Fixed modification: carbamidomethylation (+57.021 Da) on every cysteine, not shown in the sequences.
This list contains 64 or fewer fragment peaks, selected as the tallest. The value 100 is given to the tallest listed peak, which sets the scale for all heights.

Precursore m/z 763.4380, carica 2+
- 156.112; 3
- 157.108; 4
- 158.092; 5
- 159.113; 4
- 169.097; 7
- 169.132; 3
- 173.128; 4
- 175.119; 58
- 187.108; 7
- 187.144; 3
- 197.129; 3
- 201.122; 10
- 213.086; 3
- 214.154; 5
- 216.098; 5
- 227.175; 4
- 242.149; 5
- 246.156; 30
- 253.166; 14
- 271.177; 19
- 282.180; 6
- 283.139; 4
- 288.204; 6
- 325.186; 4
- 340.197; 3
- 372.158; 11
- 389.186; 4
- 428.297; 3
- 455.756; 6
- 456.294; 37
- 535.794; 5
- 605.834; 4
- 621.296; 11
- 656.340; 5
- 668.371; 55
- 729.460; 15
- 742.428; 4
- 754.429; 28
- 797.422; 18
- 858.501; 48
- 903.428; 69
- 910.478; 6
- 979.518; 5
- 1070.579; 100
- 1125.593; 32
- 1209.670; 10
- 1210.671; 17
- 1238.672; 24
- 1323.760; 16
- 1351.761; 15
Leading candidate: VSIRPDEISQIIR
Conf.: secure
Molecular formula: C66H116N20O21 | Calculated mass: 1524.8624 Da | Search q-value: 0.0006 | Precursor neutral mass: 1524.861 Da
Fragment ions:
- 156.112; 3 ?
- 157.108; 4 y1-H2O
- 158.092; 5 y1-NH3
- 159.113; 4 a2
- 169.097; 7 b2-H2O
- 169.132; 3 ?
- 173.128; 4 internal SI-CO
- 175.119; 58 y1
- 187.108; 7 b2
- 187.144; 3 ?
- 197.129; 3 ?
- 201.122; 10 internal SI
- 213.086; 3 internal PD
- 214.154; 5 ?
- 216.098; 5 internal SQ
- 227.175; 4 internal II
- 242.149; 5 ?
- 246.156; 30 ?
- 253.166; 14 ?
- 271.177; 19 y2-NH3
- 282.180; 6 b3-H2O
- 283.139; 4 ?
- 288.204; 6 y2
- 325.186; 4 ?
- 340.197; 3 ?
- 372.158; 11 ?
- 389.186; 4 ?
- 428.297; 3 a4
- 455.756; 6 b8++
- 456.294; 37 b4
- 535.794; 5 y9++
- 605.834; 4 ?
- 621.296; 11 ?
- 656.340; 5 ?
- 668.371; 55 b6
- 729.460; 15 y6
- 742.428; 4 ?
- 754.429; 28 prec-H2O++
- 797.422; 18 b7
- 858.501; 48 y7
- 903.428; 69 ?
- 910.478; 6 ?
- 979.518; 5 b9-H2O
- 1070.579; 100 y9
- 1125.593; 32 b10
- 1209.670; 10 y10-NH3
- 1210.671; 17 a11
- 1238.672; 24 b11
- 1323.760; 16 a12
- 1351.761; 15 b12
Probably mixed in: QLM[+15.9949]PAVTIGNTQIPANPYDAR, charge 3, m/z 762.72; its peaks: 242.149 [b2], 246.156 [y2], 389.186 [b3], 621.296 [y5], 656.340 [b6], 903.428 [y8]

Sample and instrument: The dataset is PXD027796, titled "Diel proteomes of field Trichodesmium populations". Field populations of the nitrogen-fixing cyanobacterium Trichodesmium were sampled over a diel cycle in the subtropical Atlantic to follow day-night oscillations of the proteome. Colonies were collected in biological triplicate at several time points, and the study asks how photosynthesis and nitrogen fixation can occur together during the day. Sample conditions: organism: Trichodesmium; material: colonies of mixed morphology; setting: open ocean surface, subtropical Atlantic; extract: SDS protein extract, tryptic digest. Digestion enzyme: trypsin. Spectra were acquired on Q Exactive HF.